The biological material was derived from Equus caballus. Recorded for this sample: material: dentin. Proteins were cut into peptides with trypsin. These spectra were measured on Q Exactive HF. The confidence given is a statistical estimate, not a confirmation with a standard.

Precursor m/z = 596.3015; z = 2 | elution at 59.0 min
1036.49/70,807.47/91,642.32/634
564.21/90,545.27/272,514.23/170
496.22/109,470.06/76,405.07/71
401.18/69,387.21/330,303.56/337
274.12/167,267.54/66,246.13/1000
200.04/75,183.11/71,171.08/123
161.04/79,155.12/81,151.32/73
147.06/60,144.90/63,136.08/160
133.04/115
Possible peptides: {"C[+57.0215]LLYPPWDK": "almost certain, 98%"}
Modified residues: carbamidomethylation on C1
Molecular formula: C57H82N12O14S
Calculated monoisotopic mass: 1190.5794 Da
Error: +7.6 ppm
Matched intensity: 63%
Backbone bonds with an ion: 4 of 8
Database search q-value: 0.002
Residues whose order the peaks leave open: C1-L2, P6-K9
Peak identities: a1 = 133.04, imm(Y) = 136.08, a2 = 246.13, b2 = 274.12, b3 = 387.21, int PPWD = 496.22, y4 = 545.27, y5 = 642.32